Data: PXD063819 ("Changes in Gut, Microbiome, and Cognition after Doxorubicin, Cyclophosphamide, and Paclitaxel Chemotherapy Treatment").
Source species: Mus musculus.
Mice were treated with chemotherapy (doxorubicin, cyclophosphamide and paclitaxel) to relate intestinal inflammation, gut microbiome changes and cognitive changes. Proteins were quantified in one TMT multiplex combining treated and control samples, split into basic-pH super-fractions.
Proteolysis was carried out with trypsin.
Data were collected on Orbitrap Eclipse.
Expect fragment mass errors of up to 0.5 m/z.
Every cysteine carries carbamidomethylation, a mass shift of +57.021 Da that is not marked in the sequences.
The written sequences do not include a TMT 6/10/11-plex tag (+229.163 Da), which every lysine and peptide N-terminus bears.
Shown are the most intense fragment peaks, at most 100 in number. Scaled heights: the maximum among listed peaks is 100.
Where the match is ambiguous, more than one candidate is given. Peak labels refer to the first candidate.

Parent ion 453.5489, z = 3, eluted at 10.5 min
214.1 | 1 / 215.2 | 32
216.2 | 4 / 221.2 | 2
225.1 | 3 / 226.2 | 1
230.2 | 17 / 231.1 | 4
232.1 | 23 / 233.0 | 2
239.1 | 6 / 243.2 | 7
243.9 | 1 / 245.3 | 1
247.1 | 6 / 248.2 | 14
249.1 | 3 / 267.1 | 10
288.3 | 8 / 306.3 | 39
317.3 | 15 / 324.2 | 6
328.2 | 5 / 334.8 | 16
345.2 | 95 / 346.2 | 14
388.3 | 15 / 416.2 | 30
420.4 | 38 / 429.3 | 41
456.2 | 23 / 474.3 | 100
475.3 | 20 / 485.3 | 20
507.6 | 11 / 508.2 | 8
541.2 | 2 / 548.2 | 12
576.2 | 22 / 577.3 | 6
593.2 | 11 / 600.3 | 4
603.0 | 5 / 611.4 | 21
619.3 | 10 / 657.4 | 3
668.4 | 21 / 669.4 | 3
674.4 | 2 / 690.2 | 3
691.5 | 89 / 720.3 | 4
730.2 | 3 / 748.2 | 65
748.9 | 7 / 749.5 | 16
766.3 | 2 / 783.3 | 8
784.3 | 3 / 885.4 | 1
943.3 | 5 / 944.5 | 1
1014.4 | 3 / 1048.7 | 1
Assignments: y2 at 232.1; y5^2 at 306.3; y3-NH3 at 328.2; y6^2 at 334.8; y3 or b1 at 345.2; a2 at 388.3; b2 at 416.2; y4-H2O at 456.2; y4 at 474.3; y4 M+1 at 475.3; y9^2 or b7^2 at 507.6; a3 at 548.2; b3 at 576.2; b3 M+1 at 577.3; b9^2 or y5-H2O at 593.2; y5 at 611.4; y6 at 668.4; y6 M+1 at 669.4; b5 at 748.2; y7-NH3 at 766.3; y7 at 783.3; y7 M+1 at 784.3; b6 at 885.4; y8 at 943.3; y8 M+1 at 944.5
Candidate: DACDGHEIGR
Match probability: 99%
Calculated mass: 1357.6248 Da; Bonds covered: 6 of 9; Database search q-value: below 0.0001; Protein match: MKIAA0225 protein (Nup205, Q6ZQG1); Residues: 1543-1552; Protein's organism: Mus musculus